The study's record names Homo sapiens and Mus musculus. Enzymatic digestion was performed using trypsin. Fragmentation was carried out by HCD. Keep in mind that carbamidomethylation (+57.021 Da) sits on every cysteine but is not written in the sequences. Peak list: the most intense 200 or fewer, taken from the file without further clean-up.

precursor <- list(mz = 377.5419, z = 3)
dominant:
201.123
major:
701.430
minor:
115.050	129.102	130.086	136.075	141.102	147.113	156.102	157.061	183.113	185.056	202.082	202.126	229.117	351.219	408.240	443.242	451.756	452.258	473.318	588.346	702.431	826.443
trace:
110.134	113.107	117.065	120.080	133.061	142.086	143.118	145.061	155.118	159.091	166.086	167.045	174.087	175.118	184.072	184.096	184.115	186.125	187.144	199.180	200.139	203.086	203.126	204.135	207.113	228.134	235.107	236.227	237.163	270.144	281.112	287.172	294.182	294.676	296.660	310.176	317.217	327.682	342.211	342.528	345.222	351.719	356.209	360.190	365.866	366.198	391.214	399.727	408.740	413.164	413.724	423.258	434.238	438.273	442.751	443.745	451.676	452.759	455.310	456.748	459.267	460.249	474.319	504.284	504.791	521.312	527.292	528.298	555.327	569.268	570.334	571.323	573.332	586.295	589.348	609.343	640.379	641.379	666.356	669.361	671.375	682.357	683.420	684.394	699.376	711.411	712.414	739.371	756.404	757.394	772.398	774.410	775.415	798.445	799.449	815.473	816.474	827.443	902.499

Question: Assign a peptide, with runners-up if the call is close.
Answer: DISNLDRLGK - 99%

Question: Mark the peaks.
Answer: 129.102 [y1-H2O] | 130.086 [y1-NH3] | 147.113 [y1] | 174.087 [int SN-CO] | 184.072 [int SN-H2O] | 186.125 [y2-H2O] | 200.139 [int NL-CO] | 201.123 [a2] | 202.082 [int SN] | 202.126 [a2 iso1] | 203.086 [int SN iso1] | 204.135 [y2] | 228.134 [int NL] | 229.117 [b2] | 237.163 [y4++] | 294.676 [y5++] | 317.217 [y3] | 342.211 [y6-H2O++] | 351.219 [y6++] | 351.719 [y6++ iso1] | 399.727 [y7-NH3++] | 408.240 [y7++] | 408.740 [y7++ iso1] | 413.164 [b4-NH3] | 442.751 [y8-H2O++] | 443.242 [y8-NH3++] | 443.745 [y8-NH3++ iso1] | 451.756 [y8++] | 452.258 [y8++ iso1] | 452.759 [y8++ iso2] | 455.310 [y4-H2O] | 473.318 [y4] | 474.319 [y4 iso1] | 570.334 [y5-H2O] | 571.323 [y5-NH3] | 588.346 [y5] | 589.348 [y5 iso1] | 683.420 [y6-H2O] | 701.430 [y6] | 702.431 [y6 iso1] | 798.445 [y7-NH3] | 799.449 [y7-NH3 iso1] | 815.473 [y7] | 816.474 [y7 iso1] | 902.499 [y8]

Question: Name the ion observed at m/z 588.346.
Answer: At m/z 588.346 the ion is y5, which denotes the last 5 residues (DRLGK), charge 1+.

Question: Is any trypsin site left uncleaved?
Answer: Total missed: 1 (after R7).